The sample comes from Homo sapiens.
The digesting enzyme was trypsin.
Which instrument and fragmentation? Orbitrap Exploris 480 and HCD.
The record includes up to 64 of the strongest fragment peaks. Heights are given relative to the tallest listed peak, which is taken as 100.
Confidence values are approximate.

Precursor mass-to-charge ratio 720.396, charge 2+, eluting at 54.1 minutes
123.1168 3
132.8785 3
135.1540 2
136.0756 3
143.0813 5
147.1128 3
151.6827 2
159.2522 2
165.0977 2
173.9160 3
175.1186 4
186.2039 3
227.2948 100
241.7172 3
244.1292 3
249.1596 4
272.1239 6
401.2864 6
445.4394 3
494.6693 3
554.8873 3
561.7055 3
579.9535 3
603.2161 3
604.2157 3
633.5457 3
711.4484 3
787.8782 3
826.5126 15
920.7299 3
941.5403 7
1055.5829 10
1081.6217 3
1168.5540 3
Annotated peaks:
b2	143.0813
y1	175.1186
a3	244.1292
b3	272.1239
y3	401.2864
y6-H2O	711.4484
y7	826.5126
y8	941.5403
y9	1055.5829
Rank 1: AAELNDPQSILLR
Est. probability: 99%
Calculated mass: 1438.7780 Da; Explained intensity: 26%; Cleavages seen: 7 of 12; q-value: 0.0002; Cleavage: one end was not made by the enzyme